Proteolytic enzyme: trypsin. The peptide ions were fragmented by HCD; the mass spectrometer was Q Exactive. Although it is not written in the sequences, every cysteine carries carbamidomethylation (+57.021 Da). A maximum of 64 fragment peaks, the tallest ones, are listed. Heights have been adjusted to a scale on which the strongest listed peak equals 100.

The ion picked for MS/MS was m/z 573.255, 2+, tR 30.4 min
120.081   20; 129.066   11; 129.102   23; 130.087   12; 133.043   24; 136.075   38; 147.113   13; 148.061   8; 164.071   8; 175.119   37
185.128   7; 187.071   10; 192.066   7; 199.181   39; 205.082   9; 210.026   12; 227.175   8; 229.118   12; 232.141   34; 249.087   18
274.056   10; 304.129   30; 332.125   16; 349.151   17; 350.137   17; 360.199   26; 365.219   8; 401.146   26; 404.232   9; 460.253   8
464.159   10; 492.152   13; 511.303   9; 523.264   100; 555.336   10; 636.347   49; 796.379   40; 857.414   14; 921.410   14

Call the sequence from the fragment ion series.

The neutral mass is 1144.495 Da for the 2+ precursor at m/z 573.255.

y fragments, read from the C-terminus, starting with one water and one proton (19.018):
y1 175.119: +156.101 = R
y2 232.141: +57.022 = G
y3 360.199: +128.058 = Q
y4 523.264: +163.065 = Y
y5 636.347: +113.083 = L/I
y6 796.379: +160.032 = C(+57.02)
What is left from the last y ion to MH+: 349.12 = a gap that may be W + Y (this step gives no order)

b series | from N-terminus | start H+ (1.007):
b1 192.066: +191.059 = Y with the terminal +27.99
b2 249.087: +57.021 = G
b3 350.137: +101.050 = T

We match the spectrum to (fo)-YGTCIYQGR, calculated mass 1144.497 Da. Telling L from I takes more than these masses.

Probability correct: 90%
Assignments:
  133.04 immonium C(cam)
  136.08 immonium Y
  164.07 a1+
  175.12 y1+
  192.07 b1+
  232.14 y2+
  249.09 b2+
  332.13 b3-H2O+
  349.15 internal YQG
  350.14 b3+
  360.20 y3+
  492.15 b4-H2O+
  523.26 y4+
  636.35 y5+
  796.38 y6+